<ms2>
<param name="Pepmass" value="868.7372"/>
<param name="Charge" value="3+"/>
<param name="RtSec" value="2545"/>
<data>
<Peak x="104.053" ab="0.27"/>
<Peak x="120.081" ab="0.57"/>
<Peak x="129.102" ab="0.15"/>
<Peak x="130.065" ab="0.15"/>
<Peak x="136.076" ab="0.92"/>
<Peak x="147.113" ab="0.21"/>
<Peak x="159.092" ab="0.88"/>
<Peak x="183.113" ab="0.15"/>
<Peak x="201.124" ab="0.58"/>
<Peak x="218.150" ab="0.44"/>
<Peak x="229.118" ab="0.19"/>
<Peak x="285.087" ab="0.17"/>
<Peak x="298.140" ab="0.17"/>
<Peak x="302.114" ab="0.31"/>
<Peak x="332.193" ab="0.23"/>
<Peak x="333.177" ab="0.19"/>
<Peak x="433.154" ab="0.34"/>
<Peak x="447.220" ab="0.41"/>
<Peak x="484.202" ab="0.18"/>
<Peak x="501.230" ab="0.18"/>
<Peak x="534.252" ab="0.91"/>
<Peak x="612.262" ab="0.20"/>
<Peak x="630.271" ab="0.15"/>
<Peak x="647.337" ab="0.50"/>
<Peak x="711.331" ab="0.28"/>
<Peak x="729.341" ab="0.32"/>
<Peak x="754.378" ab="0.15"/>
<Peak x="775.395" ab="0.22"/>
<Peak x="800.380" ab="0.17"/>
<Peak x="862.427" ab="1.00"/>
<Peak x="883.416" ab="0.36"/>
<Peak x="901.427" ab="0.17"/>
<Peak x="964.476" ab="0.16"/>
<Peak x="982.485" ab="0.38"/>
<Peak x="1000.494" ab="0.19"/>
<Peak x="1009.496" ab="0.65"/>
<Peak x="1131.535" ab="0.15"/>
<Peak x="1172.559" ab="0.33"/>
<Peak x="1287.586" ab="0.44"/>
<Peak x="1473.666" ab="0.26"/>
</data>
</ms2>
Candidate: EVSADQVATVMWDYFSQLSNN[Deamidated]AK
Confidence: likely
Not ruled out: EVSADQVATVMWDYFSQLSN[Deamidated]NAK [long shot]
Protein: Apolipoprotein A-IV (APOA4, P06727) | Position in protein: 21-43
Identified fragments (top candidate): 862.427: y8 | 136.076: imm Y | 534.252: y5 | 159.092: imm W | 1009.496: y9 | 201.124: a2 | 120.081: imm F | 647.337: y6 | 1287.586: y11 | 218.150: y2 | 447.220: y4 | 982.485: b10-H2O | 883.416: b9-H2O | 433.154: internal MWD | 1172.559: y10 | 729.341: b7 | 302.114: internal WD | 711.331: b7-H2O | 104.053: imm M | 1473.666: y12 | 775.395: y7 | 147.113: y1 | 612.262: b6-H2O | 1000.494: b10 | 333.177: y3 | 229.118: b2 | 484.202: b5-H2O | 298.140: b3-H2O | 800.380: b8 | 901.427: b9 | 129.102: y1-H2O | 630.271: b6 | 1131.535: b11

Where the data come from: Species sampled: Homo sapiens. Sample conditions: material: blood plasma; clinical group: obesity; extract: undepleted plasma digest. Method used for fragmentation: HCD.